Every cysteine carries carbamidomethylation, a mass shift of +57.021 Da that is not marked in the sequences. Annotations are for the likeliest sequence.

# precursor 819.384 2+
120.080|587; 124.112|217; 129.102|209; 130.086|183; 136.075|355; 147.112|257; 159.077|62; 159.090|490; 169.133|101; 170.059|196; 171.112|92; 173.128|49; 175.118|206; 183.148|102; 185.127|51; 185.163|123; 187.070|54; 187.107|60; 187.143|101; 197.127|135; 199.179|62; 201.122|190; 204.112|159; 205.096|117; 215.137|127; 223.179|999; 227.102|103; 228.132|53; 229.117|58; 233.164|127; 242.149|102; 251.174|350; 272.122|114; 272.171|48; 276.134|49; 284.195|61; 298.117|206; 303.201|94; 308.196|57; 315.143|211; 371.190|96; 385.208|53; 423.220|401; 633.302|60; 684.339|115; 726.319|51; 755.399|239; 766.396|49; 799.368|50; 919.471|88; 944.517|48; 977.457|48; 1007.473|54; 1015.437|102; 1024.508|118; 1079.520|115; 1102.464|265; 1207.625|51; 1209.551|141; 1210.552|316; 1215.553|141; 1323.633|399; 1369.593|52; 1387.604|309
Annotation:
| m/z | ion |
|---|---|
| 175.118 | y1 +R |
| 766.396 | y6 |
| 1210.552 | y10 |
| 1323.633 | y11 +I |
| 315.143 | b2 +WQ |
| 1007.473 | y8-NH3 |
| 298.117 | b2-NH3 |
| 726.319 | b6-NH3 |
| 120.080 | imm. F |
| 159.090 | imm. W |
Proposed peptides: {"WQIGEQ[Deamidated]EFEALMR": 0.55}
Neutral mass: 1636.753 Da

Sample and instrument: Sample origin: Mus musculus. Experimental condition: treatment: proximity labeling with Lamp1 bait. Digestion protease: trypsin. Acquisition details: instrument Q Exactive, fragmentation HCD.